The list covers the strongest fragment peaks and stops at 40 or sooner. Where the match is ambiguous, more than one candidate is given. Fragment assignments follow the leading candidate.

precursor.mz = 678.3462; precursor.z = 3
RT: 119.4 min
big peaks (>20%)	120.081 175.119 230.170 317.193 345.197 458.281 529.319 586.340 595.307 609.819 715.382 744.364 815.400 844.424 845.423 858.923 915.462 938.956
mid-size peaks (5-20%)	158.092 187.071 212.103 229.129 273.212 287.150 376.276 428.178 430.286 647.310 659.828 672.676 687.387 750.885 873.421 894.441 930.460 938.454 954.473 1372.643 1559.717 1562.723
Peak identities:
| m/z | ion |
|---|---|
| 175.119 | y1 |
| 317.193 | y3 |
| 647.310 | y6 |
| 744.364 | y7 |
| 815.400 | y8 |
| 595.307 | y11++ |
| 659.828 | y12++ |
| 345.197 | b1 |
| 458.281 | b2 |
| 529.319 | b3 |
| 586.340 | b4 |
| 715.382 | b5 |
| 844.424 | b6 |
| 915.462 | b7 |
| 609.819 | b9++ |
| 750.885 | b12++ |
| 858.923 | b14++ |
| 894.441 | b15++ |
| 158.092 | y1-NH3 |
| 229.129 | y2-NH3 |
| 954.473 | y9-NH3 |
| 430.286 | a2 |
| 687.387 | a5 |
| 672.676 | prec-NH3+++ |
| 187.071 | internal GE |
| 212.103 | internal PN |
| 428.178 | internal PNTD |
| 120.081 | Imm-F |
| 230.170 | whole tag |
| 845.423 | b6 isotope |
Suggested sequence: (+229.16)-DLAGEEAFRAPNTDAAR (0.99)
PTMs: a TMT 6/10/11-plex tag on the N-terminus; Formula: C83[13C]4H138N25[15N]O30; Calculated mass: 2032.0177 Da; Bonds covered: 14 of 16; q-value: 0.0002; Protein match: Zinc finger protein 185 (ZNF185, O15231); Protein positions: 324-340

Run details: Sample: Homo sapiens. Sample details: material: lung tissue; clinical group: never-smoker lung adenocarcinoma without EGFR or ALK alteration; extract: tryptic peptides, high-pH reversed-phase fraction, global proteome; fraction: 19. Proteins were digested with trypsin. MS instrument: Q Exactive | fragmentation: HCD.